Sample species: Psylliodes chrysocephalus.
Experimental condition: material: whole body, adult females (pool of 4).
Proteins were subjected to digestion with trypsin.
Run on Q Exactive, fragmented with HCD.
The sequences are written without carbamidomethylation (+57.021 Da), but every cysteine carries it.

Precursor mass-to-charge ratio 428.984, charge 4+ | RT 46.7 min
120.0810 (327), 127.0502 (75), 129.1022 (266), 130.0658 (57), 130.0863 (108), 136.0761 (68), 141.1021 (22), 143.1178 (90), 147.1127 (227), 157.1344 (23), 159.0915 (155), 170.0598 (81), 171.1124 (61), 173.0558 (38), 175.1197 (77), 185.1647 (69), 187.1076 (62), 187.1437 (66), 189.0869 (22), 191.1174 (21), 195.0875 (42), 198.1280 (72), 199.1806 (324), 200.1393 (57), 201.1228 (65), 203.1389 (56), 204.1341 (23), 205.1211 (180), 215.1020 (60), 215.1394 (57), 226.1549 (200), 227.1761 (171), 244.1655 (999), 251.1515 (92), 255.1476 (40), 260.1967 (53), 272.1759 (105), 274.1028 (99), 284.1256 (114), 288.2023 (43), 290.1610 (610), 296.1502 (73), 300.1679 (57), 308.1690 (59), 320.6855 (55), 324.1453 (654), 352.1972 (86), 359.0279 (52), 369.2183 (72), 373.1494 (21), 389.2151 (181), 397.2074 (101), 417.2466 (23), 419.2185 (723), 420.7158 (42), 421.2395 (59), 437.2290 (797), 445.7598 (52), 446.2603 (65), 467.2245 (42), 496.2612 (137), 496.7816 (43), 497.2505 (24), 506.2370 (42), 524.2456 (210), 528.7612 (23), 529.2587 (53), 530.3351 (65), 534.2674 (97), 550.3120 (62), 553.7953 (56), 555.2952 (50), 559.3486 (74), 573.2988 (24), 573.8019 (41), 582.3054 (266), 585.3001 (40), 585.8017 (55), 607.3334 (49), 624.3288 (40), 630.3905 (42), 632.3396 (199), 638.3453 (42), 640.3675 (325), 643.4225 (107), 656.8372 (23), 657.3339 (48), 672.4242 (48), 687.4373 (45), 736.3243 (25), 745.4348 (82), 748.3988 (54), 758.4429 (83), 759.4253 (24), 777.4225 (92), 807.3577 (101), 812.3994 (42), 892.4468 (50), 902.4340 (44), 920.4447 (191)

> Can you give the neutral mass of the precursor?
M = (m/z − 1.00728) × 4 = 1711.907 Da.

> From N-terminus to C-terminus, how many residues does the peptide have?
Its length is 15 residues.

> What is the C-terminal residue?
Lysine (K).

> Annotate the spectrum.
147.1127 -> y1 +K | 244.1655 -> y2 +P | 640.3675 -> y6 | 320.6855 -> y6²⁺ | 777.4225 -> y7 +H | 389.2151 -> y7²⁺ | 445.7598 -> y8²⁺ +L | 553.7953 -> y10²⁺ +DT | 582.3054 -> y11²⁺ +G | 324.1453 -> b2 +HW | 437.2290 -> b3 +L | 550.3120 -> b4 +L | 607.3334 -> b5 +G | 585.8017 -> b10²⁺ | 129.1022 -> y1-H2O | 130.0863 -> y1-NH3 | 226.1549 -> y2-H2O | 573.2988 -> y11-H2O²⁺ | 419.2185 -> b3-H2O | 296.1502 -> a2 | 143.1178 -> LG-CO internal | 171.1124 -> LG internal | 173.0558 -> GD internal | 187.1437 -> TL-CO internal | 199.1806 -> LL-CO internal | 215.1394 -> TL internal | 227.1761 -> LL internal | 251.1515 -> LH internal | 272.1759 -> WL-CO internal | 274.1028 -> GDT internal | 284.1256 -> PDA internal | 300.1679 -> WL internal | 352.1972 -> TLH internal | 397.2074 -> PDAI internal | 467.2245 -> DTLH internal | 159.0915 -> imm(W)

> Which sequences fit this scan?
HWLLGDTLHPDAIPK, 0.99

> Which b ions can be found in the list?
b2, b3, b4, b5 and b10.

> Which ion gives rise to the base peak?
mz=244.1655; ion=y2; description=the last 2 residues (PK), charge 1+

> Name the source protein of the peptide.
Titin (PSYICH_LOCUS13344, A0A9P0D1M7), residues 2699 to 2713.

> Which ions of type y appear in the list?
y1, y2, y6, y7, y8, y10 and y11.